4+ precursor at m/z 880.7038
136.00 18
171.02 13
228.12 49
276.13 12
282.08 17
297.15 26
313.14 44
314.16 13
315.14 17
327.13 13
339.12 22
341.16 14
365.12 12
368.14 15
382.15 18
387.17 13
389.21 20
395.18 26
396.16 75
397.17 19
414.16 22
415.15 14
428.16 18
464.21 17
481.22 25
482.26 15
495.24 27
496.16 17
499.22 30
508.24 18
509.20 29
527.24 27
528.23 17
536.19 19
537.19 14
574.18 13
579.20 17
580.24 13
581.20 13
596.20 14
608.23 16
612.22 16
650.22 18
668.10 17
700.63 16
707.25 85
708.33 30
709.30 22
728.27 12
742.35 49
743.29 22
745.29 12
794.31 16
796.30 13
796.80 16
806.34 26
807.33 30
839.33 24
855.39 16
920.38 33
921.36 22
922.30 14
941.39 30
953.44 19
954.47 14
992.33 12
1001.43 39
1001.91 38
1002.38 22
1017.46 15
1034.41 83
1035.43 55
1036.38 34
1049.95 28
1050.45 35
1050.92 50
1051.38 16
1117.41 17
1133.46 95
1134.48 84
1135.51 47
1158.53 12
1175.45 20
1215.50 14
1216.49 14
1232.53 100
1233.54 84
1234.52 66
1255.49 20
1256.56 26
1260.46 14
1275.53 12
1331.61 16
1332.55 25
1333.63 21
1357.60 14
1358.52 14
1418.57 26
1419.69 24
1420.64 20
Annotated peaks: y3 +TFK 395.18, y4 +I 508.24, y6 +PH 742.35, y7 +L 855.39, y18 2+ 1001.43, y22 3+ 806.34, b9 941.39, b11 +YA 1175.45, y2-H2O 276.13, b11-NH3 1158.53, b12-H2O 1256.56, b20 2+ or y19 2+ 1049.95, immonium Y 136.00, y6 isotope 743.29
Suggested sequence: FGPLSPNDIYAVFPPPESLGEHSNVLPHITFK (high, 90%)
Formula: C166H243N39O46
Precursor error: -0.4 ppm
Explained intensity: 13%
Cleavages seen: 8 of 31
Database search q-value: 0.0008
Protein: Uncharacterized protein (Tery_1090, Q116W8)
Location: 60-91
Organism: Trichodesmium erythraeum
Measured neutral mass: 3518.786 Da
Residues whose order the peaks leave open: F1-I9, V12-P14, P15-V25, P27-H28, T30-K32

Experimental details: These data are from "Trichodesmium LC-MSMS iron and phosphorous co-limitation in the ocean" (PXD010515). The sample comes from Trichodesmium erythraeum IMS101. Proteins were digested with trypsin. Recorded on Orbitrap Fusion. Fragment tolerance: 0.5 m/z.